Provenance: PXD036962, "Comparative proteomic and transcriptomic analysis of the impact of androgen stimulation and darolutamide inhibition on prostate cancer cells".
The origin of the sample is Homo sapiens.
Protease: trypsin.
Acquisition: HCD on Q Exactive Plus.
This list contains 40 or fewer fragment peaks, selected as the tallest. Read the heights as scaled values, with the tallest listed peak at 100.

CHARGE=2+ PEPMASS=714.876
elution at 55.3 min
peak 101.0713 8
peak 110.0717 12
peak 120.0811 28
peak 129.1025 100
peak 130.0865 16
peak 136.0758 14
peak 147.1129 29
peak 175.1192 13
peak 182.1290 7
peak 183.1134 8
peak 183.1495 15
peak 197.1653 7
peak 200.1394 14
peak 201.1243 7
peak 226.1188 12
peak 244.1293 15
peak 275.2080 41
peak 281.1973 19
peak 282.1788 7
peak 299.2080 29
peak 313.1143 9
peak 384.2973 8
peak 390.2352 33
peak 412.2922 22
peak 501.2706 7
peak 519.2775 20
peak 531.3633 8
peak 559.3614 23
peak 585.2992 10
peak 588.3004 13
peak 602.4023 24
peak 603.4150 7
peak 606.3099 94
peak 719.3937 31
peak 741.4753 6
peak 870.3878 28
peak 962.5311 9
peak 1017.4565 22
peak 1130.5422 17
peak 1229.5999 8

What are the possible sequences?
KAVLFC[Trioxidation]LSEDKK [0.90]

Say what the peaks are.
y1+ = 147.1129; y2+ = 275.2080; y3+ = 390.2352; y4+ = 519.2775; y5+ = 606.3099; y6+ = 719.3937; y7+ = 870.3878; y8+ = 1017.4565; y9+ = 1130.5422; y10+ = 1229.5999; b2+ = 200.1394; b3+ = 299.2080; b4+ = 412.2922; b5+ = 559.3614; y1-H2O+ = 129.1025; y1-NH3+ = 130.0865; y4-H2O+ = 501.2706; y5-H2O+ = 588.3004; b2-H2O+ = 182.1290; b2-NH3+ = 183.1134; b3-H2O+ = 281.1973; b3-NH3+ = 282.1788; a4+ = 384.2973; a5+ = 531.3633; LS internal = 201.1243; DK internal = 244.1293; F immonium = 120.0811

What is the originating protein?
Cofilin-1 (CFL1, P23528), residues 34 to 45.